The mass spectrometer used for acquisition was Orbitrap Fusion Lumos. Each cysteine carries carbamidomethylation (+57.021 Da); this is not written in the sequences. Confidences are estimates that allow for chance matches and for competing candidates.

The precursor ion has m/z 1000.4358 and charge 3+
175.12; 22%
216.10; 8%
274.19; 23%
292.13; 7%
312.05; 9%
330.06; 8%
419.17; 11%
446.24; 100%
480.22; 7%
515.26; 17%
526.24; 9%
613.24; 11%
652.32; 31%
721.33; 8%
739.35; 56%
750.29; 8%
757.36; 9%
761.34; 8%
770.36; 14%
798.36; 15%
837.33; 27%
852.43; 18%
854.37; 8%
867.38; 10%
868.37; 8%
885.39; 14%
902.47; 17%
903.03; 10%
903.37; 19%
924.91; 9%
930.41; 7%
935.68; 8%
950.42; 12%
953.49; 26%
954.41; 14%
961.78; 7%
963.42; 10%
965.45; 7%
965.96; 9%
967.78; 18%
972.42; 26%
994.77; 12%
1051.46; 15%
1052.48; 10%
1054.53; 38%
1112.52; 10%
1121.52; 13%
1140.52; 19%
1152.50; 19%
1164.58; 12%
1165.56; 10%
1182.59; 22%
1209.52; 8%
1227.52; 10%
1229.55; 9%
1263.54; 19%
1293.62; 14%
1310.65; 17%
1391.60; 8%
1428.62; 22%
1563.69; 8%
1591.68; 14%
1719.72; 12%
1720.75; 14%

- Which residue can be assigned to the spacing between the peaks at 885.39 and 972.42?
  Spacing 87.03 -> serine (S), residue mass 87.03.

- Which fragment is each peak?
  175.12  y1
446.24  y4
613.24  y5
750.29  y6
837.33  y7
419.17  y7++
950.42  y8
1051.46  y9
526.24  y9++
1152.50  y10
930.41  y16++
798.36  b7
885.39  b8
972.42  b9
1140.52  b11
1227.52  b12
1428.62  b14
1591.68  b15
1719.72  b16
515.26  y5-H3PO4
652.32  y6-H3PO4
739.35  y7-H3PO4
852.43  y8-H3PO4
953.49  y9-H3PO4
1054.53  y10-H3PO4
1182.59  y11-H3PO4
1263.54  y11-NH3
1310.65  y12-H3PO4
1391.60  y12-NH3
965.45  y18-H3PO4++
867.38  b8-H2O
868.37  b8-NH3
954.41  b9-H2O
1209.52  b12-H2O
770.36  a7
1112.52  a11
1563.69  a15
967.78  prec-H3PO4+++
994.77  prec-NH3+++
216.10  internal-SQ
292.13  internal-YQ
965.96  y18-H3PO4++ M+1
1052.48  y9 M+1
1720.75  b16 M+1

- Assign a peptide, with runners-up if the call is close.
  LSQNSMHSSPASSNYQQTTISHS[+79.9663]PSSR
Assignment confidence: 95%